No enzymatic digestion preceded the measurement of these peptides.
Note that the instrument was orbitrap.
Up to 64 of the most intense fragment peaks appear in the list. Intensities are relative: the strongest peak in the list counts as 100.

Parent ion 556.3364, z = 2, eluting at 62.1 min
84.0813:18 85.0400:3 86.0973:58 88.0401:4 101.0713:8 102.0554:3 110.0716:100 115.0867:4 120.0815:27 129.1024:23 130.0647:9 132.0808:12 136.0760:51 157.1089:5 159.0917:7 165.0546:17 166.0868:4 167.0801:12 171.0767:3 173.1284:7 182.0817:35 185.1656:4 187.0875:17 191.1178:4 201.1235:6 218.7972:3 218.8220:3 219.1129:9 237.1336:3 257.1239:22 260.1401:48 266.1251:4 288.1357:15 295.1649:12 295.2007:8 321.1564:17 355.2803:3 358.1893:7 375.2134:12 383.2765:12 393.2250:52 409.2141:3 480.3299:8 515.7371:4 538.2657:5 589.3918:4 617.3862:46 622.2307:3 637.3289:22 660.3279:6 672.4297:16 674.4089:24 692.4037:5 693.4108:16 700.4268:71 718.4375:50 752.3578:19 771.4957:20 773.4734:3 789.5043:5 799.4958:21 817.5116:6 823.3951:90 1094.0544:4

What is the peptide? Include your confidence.
RILPHTVLY
ID confidence: 99%

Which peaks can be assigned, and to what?
ion	m/z
immonium L/I	86.0973
immonium H	110.0716
immonium Y	136.0760
internal-TV-CO	173.1284
y1	182.0817
internal-TV	201.1235
y2	295.1649
a3	355.2803
b3	383.2765
b4	480.3299
a5	589.3918
b5	617.3862
b6-H2O	700.4268
b6	718.4375
b7-H2O	799.4958
b7	817.5116
Probably co-isolated: TWADVEARY/2 at m/z 555.77, with b2 288.1357, y4 538.2657, y5 637.3289, y6 752.3578, y7 823.3951